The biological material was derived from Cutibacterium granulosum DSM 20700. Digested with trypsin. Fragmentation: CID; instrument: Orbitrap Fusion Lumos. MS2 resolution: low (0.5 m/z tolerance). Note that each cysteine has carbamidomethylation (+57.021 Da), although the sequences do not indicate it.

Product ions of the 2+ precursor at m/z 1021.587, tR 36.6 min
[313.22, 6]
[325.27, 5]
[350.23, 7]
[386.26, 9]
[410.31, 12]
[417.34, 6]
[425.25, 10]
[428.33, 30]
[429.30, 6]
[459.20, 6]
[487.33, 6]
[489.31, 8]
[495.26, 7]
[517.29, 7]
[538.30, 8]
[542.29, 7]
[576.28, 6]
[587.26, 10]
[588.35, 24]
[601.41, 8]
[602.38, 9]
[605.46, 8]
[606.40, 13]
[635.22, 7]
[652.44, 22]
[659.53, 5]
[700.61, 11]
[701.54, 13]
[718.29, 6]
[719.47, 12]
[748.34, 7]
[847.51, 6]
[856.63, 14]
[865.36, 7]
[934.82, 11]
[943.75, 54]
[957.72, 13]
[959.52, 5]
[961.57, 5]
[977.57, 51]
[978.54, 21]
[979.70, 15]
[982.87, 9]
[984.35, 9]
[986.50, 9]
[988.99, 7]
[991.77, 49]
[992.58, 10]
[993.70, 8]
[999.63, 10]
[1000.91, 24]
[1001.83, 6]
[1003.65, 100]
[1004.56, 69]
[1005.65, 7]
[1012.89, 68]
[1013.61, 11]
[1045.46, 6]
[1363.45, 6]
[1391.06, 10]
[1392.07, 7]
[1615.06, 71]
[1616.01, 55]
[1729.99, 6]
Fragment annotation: 313.22 is b(3)+; 410.31 is b(4)+; 428.33 is y(3)+; 429.30 is y(3)+ M+1; 635.22 is b(6)-NH3+; 652.44 is b(6)+; 748.34 is b(7)-NH3+; 856.63 is y(16)-H2O++; 934.82 is b(18)++ or y(17)-H2O++; 943.75 is y(17)++; 1012.89 is precursor-H2O++; 1391.06 is y(13)+; 1392.07 is y(13)+ M+1; 1615.06 is b(16)+; 1616.01 is b(16)+ M+1; 1729.99 is y(16)+
Best candidate: VGRPLEIAGISVAHVDRPR (confidence 0.90)
Modified residues: none | Theoretical neutral mass: 2041.1545 Da | Matched intensity: 36% | Backbone bonds with an ion: 5 of 18 | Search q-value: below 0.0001 | Measured neutral mass: 2041.159 Da | Residues the ladder does not order: V1-G2, L5-E6, I7-D16, R17-R19